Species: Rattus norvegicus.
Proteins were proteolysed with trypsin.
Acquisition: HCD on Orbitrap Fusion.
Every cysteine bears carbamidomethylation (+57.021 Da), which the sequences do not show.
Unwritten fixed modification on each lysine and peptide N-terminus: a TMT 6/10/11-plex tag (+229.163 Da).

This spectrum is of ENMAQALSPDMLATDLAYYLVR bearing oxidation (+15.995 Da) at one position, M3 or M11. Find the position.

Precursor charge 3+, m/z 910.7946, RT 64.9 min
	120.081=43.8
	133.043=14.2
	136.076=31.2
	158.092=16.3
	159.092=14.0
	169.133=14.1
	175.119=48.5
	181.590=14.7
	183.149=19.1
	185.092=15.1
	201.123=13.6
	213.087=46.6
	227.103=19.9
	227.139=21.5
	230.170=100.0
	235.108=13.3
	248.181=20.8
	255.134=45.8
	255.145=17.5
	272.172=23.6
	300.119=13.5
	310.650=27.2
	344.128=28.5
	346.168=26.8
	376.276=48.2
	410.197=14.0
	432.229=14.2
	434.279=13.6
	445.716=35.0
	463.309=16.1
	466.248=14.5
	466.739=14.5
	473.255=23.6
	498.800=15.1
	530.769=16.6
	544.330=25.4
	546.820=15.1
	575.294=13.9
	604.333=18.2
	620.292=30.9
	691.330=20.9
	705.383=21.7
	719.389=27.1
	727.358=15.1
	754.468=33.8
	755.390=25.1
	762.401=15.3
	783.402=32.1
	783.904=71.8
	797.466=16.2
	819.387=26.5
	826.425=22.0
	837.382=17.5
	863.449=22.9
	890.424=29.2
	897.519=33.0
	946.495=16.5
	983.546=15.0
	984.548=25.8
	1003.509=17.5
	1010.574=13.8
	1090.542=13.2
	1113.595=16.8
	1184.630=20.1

Placement on M3 fits b3 at 620.292, b5 at 819.387 and b6 at 890.424; placement on M11 does not. ENM[Oxidation]AQALSPDMLATDLAYYLVR, with M3 as the site.

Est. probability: 0.99
Interpreted peaks: 175.12 y1 | 897.52 y7 | 1113.60 y9 | 1184.63 y10 | 473.26 b2 | 620.29 b3 | 691.33 b4 | 819.39 b5 | 890.42 b6 | 1003.51 b7 | 1090.54 b8 | 158.09 y1-NH3 | 755.39 b5-CH4SO | 826.43 b6-CH4SO | 300.12 int. SPD | 344.13 int. PDM | 136.08 imm(Y) | 230.17 intact tag